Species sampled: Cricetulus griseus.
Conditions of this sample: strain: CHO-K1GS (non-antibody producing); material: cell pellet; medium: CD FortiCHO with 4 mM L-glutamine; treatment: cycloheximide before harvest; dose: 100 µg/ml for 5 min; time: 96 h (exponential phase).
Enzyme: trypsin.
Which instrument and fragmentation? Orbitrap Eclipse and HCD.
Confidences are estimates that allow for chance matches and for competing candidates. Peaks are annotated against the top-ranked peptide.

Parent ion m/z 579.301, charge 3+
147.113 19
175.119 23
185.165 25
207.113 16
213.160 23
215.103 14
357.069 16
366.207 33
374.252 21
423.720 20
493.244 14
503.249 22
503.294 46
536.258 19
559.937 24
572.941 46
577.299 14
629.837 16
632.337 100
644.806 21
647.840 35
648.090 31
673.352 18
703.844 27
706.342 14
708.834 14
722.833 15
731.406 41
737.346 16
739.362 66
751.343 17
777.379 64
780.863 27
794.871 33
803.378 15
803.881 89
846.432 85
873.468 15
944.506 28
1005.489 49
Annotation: y1 +R 175.119, y3 +AK 374.252, y4 +E 503.294, y5 +E 632.337, y6 +V 731.406, y6^2+ 366.207, y7 +D 846.432, y7^2+ 423.720, y11^2+ 629.837, b5 577.299, b6 +E 706.342, b7 +A 777.379, b9 +ID 1005.489, b9^2+ 503.249, b13-17^2+ 708.834, a2 207.113, internal-DV 215.103
Plausible peptides:
  FSDKVEAIDVEEAKR: 0.99
Modifications: none; Elemental formula: C75H122N20O27; Calculated monoisotopic mass: 1734.8788 Da; Explained intensity: 48%; Order not fixed by the main ion series: F1-K4, A13-K14